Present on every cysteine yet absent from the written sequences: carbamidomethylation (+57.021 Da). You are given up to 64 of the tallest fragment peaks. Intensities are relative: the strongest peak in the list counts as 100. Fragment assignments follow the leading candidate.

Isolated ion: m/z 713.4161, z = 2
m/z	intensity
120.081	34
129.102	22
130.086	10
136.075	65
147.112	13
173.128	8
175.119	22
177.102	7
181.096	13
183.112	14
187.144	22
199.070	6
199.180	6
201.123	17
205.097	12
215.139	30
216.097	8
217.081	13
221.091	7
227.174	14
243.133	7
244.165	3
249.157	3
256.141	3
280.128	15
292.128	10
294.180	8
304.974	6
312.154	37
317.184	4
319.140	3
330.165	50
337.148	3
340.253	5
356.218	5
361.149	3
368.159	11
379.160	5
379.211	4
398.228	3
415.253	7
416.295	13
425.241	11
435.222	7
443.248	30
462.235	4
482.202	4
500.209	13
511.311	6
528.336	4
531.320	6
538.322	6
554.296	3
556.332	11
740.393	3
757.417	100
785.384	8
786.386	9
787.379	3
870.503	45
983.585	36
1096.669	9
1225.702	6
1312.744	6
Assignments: 175.12 = y1 +R, 416.30 = y3 +LK, 531.32 = y4 +D, 757.42 = y6 +PE, 379.21 = y6++, 870.50 = y7 +L, 983.59 = y8 +L, 1096.67 = y9 +L, 1225.70 = y10 +E, 1312.74 = y11 +S, 201.12 = b2 +IS, 330.17 = b3 +E, 443.25 = b4 +L, 556.33 = b5 +L, 740.39 = y6-NH3, 183.11 = b2-H2O, 312.15 = b3-H2O, 425.24 = b4-H2O, 538.32 = b5-H2O, 173.13 = a2, 415.25 = a4, 528.34 = a5, 199.07 = int(SE-H2O), 199.18 = int(LL-CO), 215.14 = int(EL-CO), 217.08 = int(SE), 227.17 = int(LL), 243.13 = int(EL), 356.22 = int(ELL)
Suggested sequence: ISELLLPEDLKR
Probability correct: 0.99
PTMs: none | Elemental formula: C64H112N16O20 | Monoisotopic mass: 1424.8239 Da | Share of listed intensity explained: 60% | Bonds covered: 9 of 11 | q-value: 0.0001 | Protein match: Ankyrin repeat and SOCS box protein 9 (Asb9, Q91ZT8)

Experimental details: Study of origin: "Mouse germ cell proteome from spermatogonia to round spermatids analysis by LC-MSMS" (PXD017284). Species of origin: Mus musculus. Sample conditions: material: male germ cells; fraction: fraction 3. Digestion of the proteins employed trypsin. Fragment spectra were generated by HCD and measured on Q Exactive HF.